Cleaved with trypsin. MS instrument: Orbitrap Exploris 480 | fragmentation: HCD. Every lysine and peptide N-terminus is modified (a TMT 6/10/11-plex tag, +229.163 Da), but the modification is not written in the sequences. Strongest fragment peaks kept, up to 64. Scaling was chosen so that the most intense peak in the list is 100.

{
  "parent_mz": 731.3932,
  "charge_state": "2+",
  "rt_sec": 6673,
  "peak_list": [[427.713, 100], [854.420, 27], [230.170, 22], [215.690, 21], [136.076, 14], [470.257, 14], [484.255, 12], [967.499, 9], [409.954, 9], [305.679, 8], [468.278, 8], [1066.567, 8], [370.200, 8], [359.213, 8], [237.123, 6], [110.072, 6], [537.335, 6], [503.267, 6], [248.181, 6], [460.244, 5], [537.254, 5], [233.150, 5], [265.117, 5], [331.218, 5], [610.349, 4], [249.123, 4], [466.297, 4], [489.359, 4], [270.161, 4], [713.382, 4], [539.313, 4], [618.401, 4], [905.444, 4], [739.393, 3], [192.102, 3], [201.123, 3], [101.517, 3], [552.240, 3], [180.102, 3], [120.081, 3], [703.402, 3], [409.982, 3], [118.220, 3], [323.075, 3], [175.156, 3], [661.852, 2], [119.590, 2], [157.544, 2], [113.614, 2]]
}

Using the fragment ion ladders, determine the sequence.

Precursor m/z = 731.3932, charge = 2+, neutral mass = 1460.772 Da.

b-ion ladder, read starting at the N-terminus, from a single proton (1.007):
b1 331.218: +330.211 = T with the terminal +229.16
b2 468.278: +137.060 = H
b3 539.313: +71.035 = A
b4 610.349: +71.036 = A
b5 739.393: +129.044 = E
b6 854.420: +115.027 = D
b7 967.499: +113.079 = L/I
b8 1066.567: +99.068 = V
Last b ion to whole peptide (MH+, less water): 377.20 = residues not identified by this step

Putting the steps together: THAAEDLV{377.20}. This is not a full sequence. Read L as L or I.

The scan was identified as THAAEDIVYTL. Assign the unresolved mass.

YTL weighs 377.195, for the gap of 377.20.
Its calculated mass is 1460.771 Da, and the precursor gives 1460.772.

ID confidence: 99%
Peaks accounted for: H immonium at 110.072 | Y immonium at 136.076 | cleaved tag at 230.170 | y2 at 233.150 | internal YT-28 at 237.123 | internal YT at 265.117 | b1 at 331.218 | b5(2+) at 370.200 | b6(2+) at 427.713 | b2 at 468.278 | b7(2+) at 484.255 | b3 at 539.313 | b4 at 610.349 | b5 at 739.393 | b6 at 854.420 | b7 at 967.499 | b8 at 1066.567